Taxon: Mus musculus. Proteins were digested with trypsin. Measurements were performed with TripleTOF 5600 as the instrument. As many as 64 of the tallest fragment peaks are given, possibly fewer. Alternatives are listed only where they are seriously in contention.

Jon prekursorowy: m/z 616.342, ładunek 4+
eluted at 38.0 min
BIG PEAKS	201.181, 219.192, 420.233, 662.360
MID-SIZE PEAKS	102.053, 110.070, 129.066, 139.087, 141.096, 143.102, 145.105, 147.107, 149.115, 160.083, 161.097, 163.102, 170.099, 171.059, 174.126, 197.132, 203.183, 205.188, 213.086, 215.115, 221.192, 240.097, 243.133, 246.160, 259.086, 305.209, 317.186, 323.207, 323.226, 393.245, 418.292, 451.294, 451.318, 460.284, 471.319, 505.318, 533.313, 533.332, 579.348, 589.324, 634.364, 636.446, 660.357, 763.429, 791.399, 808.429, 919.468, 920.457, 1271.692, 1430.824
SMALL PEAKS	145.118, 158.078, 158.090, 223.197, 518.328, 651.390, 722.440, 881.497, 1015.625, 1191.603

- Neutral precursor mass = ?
  2461.339 Da, i.e. (m/z − 1.00728) × 4.

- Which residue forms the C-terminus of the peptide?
  It is lysine (K).

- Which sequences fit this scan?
  [iTRAQ8plex]-DLEEQIETEMGK[iTRAQ8plex]K[iTRAQ8plex]
Confidence in the match: 99%

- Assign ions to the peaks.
  m/z 420.23: b1+
m/z 451.32: y1+
m/z 533.33: b2+
m/z 634.36: a3+
m/z 651.39: y6++
m/z 662.36: b3+
m/z 791.40: b4+
m/z 919.47: b5+
m/z 1430.82: y7+

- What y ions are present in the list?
  y1, y6 and y7.

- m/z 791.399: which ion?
  The annotation at m/z 791.399 is b4+, which stands for the first 4 residues (DLEE), charge 1+.

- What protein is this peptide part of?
  Coiled-coil domain-containing protein 22 (Ccdc22, Q9JIG7), residues 586 to 598.

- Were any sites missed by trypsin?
  1: after K12.